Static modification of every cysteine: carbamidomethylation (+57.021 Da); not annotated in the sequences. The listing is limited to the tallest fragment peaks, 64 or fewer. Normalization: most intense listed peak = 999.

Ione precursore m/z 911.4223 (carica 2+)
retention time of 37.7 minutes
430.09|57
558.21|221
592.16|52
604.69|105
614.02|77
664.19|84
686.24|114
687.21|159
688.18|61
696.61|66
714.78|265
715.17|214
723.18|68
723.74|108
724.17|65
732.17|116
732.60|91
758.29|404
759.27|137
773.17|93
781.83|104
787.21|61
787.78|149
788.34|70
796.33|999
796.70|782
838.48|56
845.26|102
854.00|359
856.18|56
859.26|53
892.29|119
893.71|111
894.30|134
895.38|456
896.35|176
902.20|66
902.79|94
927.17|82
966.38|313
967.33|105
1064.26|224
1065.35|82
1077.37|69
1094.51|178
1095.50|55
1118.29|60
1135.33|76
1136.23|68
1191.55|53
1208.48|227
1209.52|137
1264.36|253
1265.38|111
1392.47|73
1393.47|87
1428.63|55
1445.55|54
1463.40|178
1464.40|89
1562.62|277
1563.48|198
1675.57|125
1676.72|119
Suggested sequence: DDYGYNQAHAEGAAVIK
Posterior probability: 99%
Alternative assignments: n/a
Modified residues: none | Molecular formula: C79H116N22O28 | Bonds covered: 15 of 16 | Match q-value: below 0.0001 | Order not fixed by the main ion series: G12-A13
Interpreted peaks: 430.09 = y4 | 558.21 = y6 | 687.21 = y7 | 758.29 = y8 | 895.38 = y9 | 966.38 = y10 | 1094.51 = y11 | 1208.48 = y12 | 604.69 = y12^2+ | 686.24 = y13^2+ | 1428.63 = y14 | 714.78 = y14^2+ | 796.33 = y15^2+ | 854.00 = y16^2+ | 614.02 = b5 | 856.18 = b7 | 927.17 = b8 | 1064.26 = b9 | 1135.33 = b10 | 1264.36 = b11 | 1392.47 = b13 | 696.61 = b13^2+ | 1463.40 = b14 | 732.17 = b14^2+ | 1562.62 = b15 | 781.83 = b15^2+ | 1675.57 = b16 | 1077.37 = y11-17 | 1191.55 = y12-17 | 787.21 = y15-18^2+ | 1118.29 = b10-17 | 1445.55 = b14-18 | 902.20 = p-18^2+ | 688.18 = y7 isotope | 759.27 = y8 isotope | 896.35 = y9 isotope | 967.33 = y10 isotope | 1065.35 = b9 isotope | 1095.50 = y11 isotope | 1136.23 = b10 isotope | 1209.52 = y12 isotope | 1265.38 = b11 isotope | 1464.40 = b14 isotope | 1563.48 = b15 isotope | 1676.72 = b16 isotope

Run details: In terms of species, the sample is from Rhizobium cf. leguminosarum. The sample: material: whole cell lysate; treatment: sulfoquinovose. Digestion was done with trypsin. Mass spectrometer: LTQ Orbitrap Elite. Fragmentation method: CID. Fragment m/z values are accurate only to about 0.5.